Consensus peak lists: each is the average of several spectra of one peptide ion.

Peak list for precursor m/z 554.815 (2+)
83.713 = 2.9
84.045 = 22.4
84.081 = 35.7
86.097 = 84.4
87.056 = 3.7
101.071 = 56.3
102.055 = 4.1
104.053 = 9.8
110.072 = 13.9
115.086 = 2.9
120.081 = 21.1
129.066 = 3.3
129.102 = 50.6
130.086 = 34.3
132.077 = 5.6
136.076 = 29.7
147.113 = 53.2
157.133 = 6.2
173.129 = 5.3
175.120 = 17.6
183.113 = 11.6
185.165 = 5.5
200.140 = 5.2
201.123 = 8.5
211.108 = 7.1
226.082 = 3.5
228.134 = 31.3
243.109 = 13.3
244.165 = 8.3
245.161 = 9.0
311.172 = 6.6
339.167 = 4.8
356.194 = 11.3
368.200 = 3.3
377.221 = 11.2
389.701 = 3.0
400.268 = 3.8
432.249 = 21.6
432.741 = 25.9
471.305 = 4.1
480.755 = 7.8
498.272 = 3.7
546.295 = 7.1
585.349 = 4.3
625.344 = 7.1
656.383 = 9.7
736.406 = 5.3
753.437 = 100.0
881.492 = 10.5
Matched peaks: y1 147.113, y2 244.165, y3 400.268, y4 471.305, y5 585.349, y6 656.383, y7 753.437, y7^2 377.221, y8 881.492, y9^2 498.272, b2 228.134, b3 356.194, y1-18 129.102, y1-17 130.086, y7-17 736.406, y8-17^2 432.741, b2-17 211.108, b3-17 339.167, a2 200.140, prec-17^2 546.295, NQ internal 243.109, imm(Q-17) 84.045, imm(K-17) 84.081, imm(L/I) 86.097, imm(N) 87.056, imm(Q) 101.071
Leading candidate: LNQPANARPK
Probability: 0.99
Calculated monoisotopic mass: 1107.6149 Da

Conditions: The material is from Escherichia coli. The spectra were recorded with HCD fragmentation.